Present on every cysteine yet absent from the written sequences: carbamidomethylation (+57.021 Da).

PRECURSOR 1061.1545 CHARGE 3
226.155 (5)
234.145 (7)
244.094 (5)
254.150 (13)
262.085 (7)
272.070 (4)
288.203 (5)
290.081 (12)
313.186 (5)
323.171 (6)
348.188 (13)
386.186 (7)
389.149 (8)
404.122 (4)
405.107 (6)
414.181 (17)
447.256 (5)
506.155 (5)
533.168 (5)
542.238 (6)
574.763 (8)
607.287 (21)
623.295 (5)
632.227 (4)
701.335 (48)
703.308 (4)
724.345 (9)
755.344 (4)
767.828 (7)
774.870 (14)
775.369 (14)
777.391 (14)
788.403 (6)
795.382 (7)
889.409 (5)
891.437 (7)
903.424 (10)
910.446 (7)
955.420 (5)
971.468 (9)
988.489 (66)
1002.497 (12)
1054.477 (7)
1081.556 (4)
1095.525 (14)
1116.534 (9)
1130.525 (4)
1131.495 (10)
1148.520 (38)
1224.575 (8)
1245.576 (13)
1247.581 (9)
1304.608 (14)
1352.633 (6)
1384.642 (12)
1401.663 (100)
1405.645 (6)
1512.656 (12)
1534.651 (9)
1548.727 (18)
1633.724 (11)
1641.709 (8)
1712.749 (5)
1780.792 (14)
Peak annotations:
y2 +SK: 234.145
y3 +N: 348.188
y4 +V: 447.256
y5 +C: 607.287
y7 +GL: 777.391
y8 +N: 891.437
y9 +P: 988.489
y10 +C: 1148.520
y10(2+): 574.763
y11 +V: 1247.581
y12 +G: 1304.608
y13 +P: 1401.663
y13(2+): 701.335
y14 +F: 1548.727
y14(2+): 774.870
b7: 788.403
b8 +D: 903.424
b9 +V: 1002.497
b10 +N: 1116.534
b11 +E: 1245.576
b11(2+): 623.295
b12(2+) +C: 703.308
b13 +E: 1534.651
b13(2+): 767.828
b14 +V: 1633.724
b15 +F: 1780.792
y9-17: 971.468
y10-17: 1131.495
y13-17: 1384.642
b7-17(2+): 386.186
internal NE: 244.094
internal PGV: 254.150
internal TC: 262.085
internal CE-18: 272.070
internal CE: 290.081
internal CEV: 389.149
internal NEC: 404.122
internal CED: 405.107
internal PGVC: 414.181
internal TCED: 506.155
internal NECE: 533.168
internal PNGLC: 542.238
y14(2+)+i: 775.369
Matches:
1) IKGVTCEDVNECEVFPGVCPNGLCVNSK | secure
Mods: only the fixed ones
Molecular formula: C132H213N37O46S4
Theoretical neutral mass: 3180.4348 Da
Error: +2.1 ppm
Bond coverage: 19 of 27
Order not fixed by the main ion series: I1-E7, G22-L23, S27-K28

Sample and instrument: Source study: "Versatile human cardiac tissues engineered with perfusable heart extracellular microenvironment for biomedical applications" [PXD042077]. Source organism: Sus scrofa domesticus. Recorded for this sample: material: decellularized heart extracellular matrix hydrogel. Digestion: trypsin. Fragment spectra were generated by HCD and measured on Q Exactive HF.